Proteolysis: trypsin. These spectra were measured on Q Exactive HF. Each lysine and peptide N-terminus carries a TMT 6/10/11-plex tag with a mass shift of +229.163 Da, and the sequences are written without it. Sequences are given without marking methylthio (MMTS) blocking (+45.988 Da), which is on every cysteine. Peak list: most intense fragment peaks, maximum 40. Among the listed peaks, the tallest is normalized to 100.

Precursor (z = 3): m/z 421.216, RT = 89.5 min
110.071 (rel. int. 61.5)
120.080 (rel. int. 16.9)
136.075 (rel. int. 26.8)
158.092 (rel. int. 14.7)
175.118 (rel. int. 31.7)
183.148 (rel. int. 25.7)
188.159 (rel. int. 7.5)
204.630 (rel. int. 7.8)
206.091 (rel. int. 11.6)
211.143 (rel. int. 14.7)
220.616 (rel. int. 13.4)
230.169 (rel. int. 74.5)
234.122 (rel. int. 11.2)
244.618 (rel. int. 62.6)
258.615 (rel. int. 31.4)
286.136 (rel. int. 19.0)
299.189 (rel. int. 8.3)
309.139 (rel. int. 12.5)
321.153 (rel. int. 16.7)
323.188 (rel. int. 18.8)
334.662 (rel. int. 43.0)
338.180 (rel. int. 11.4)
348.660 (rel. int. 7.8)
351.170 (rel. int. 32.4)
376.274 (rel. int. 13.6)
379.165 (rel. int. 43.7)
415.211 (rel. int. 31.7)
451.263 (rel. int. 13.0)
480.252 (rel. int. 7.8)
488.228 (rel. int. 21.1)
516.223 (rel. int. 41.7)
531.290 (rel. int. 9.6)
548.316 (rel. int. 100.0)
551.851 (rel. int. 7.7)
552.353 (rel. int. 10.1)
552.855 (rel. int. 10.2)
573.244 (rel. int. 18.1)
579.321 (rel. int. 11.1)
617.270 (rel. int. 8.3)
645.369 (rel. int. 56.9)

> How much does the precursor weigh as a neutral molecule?
1260.626 Da, where the mass equals 3 times (m/z − 1.00728).

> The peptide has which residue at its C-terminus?
That is arginine (R).

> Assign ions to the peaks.
175.118: y1; 338.180: y2; 451.263: y3; 548.316: y4; 645.369: y5; 323.188: y5²⁺; 379.165: b1; 516.223: b2; 258.615: b2²⁺; 617.270: b3; 309.139: b3²⁺; 158.092: y1-NH3; 321.153: y2-NH3; 531.290: y4-NH3; 348.660: b4-H2O²⁺; 351.170: a1; 488.228: a2; 415.211: prec-H2O³⁺; 183.148: internal-PL-CO; 211.143: internal-PL; 110.071: immonium H; 136.075: immonium Y; 230.169: cleaved tag

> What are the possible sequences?
CHTPPLYR (prob. 99%)

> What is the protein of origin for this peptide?
Large ribosomal subunit protein eL20 (Rpl18a, P62717, Mus musculus), residues 22 to 29; the same sequence is also encoded elsewhere (other genes: 3).

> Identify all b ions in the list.
b1, b2 and b3.

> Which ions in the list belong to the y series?
y1, y2, y3, y4 and y5.

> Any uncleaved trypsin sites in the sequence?
Missed sites: 0.